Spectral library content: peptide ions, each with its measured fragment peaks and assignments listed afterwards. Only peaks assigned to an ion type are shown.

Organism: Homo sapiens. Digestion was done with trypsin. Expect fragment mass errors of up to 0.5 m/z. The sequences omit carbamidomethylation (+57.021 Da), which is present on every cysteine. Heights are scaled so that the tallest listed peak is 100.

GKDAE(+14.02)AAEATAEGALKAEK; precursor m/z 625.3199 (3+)
    (301.2 4) [b(3)]
    (347.2 4) [y(3)]
    (423.3 2) [y(8)++]
    (475.3 11) [y(4)]
    (476.2 4) [y(4) 13C]
    (544.9 9) [y(11)++]
    (568.4 11) [b(6)-H2O]
    (606.7 18) [y(18)+++]
    (609.5 10) [y(12)++]
    (659.4 6) [y(6)]
    (680.6 15) [y(14)++]
    (716.4 11) [y(7)]
    (717.4 6) [y(7) 13C]
    (752.1 19) [y(15)++]
    (764.5 6) [b(16)++]
    (786.3 4) [b(8)]
    (787.6 31) [y(16)++]
    (836.2 12) [y(17)-H2O++]
    (845.1 100) [y(17)++]
    (864.4 6) [b(18)++]
    (916.6 4) [y(9)]
    (958.5 2) [b(10)]
    (1088.5 3) [y(11)]
Confidence: 85%

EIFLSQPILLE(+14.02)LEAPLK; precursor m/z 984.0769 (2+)
    (357.5 12) [y(3)]
    (428.4 11) [y(4)]
    (485.4 16) [b(4)-H2O]
    (557.3 17) [y(5)]
    (572.3 5) [b(5)-H2O]
    (573.3 6) [b(5)-NH3]
    (670.6 8) [y(6)]
    (718.3 19) [b(6)]
    (724.1 10) [y(13)-H2O++]
    (926.6 41) [y(8)]
    (1041.7 15) [b(9)]
    (1154.5 8) [b(10)]
    (1249.7 100) [y(11)]
    (1250.8 35) [y(11) 13C]
    (1377.9 10) [y(12)]
    (1378.7 7) [y(12) 13C]
    (1464.7 39) [y(13)]
    (1465.7 6) [y(13) 13C]
    (1539.8 6) [b(13)]
Confidence: 85%